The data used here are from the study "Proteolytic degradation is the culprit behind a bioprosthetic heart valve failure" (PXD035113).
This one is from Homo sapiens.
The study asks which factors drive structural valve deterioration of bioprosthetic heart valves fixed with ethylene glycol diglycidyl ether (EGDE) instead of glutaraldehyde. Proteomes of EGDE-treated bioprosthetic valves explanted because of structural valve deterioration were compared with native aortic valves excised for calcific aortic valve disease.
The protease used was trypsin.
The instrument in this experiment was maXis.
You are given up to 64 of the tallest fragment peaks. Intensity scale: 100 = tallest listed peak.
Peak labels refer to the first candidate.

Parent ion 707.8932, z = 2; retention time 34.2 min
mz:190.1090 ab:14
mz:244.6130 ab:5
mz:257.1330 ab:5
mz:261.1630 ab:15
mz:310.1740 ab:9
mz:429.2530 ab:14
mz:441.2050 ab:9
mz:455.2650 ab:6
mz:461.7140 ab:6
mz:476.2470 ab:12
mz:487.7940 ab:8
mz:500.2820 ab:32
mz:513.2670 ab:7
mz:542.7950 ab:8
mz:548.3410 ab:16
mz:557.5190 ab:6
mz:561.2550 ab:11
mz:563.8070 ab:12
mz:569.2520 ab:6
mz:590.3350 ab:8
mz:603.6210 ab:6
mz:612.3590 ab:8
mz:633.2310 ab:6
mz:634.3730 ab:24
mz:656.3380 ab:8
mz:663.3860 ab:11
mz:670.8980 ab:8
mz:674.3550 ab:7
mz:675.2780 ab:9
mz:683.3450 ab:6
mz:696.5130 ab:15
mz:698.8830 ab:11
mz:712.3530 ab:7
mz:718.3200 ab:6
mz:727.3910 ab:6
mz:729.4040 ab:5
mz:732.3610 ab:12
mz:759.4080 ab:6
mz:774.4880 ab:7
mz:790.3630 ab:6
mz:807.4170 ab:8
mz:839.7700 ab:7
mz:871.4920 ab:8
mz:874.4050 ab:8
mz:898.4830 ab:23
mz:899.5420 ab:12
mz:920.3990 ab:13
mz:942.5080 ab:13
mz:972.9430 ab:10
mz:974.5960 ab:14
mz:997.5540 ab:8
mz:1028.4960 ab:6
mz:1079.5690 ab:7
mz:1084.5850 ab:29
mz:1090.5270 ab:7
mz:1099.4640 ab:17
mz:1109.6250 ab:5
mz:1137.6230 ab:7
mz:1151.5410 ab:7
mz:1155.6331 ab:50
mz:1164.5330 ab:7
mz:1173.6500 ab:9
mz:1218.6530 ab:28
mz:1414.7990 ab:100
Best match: unassigned
Neutral mass: 1413.772 Da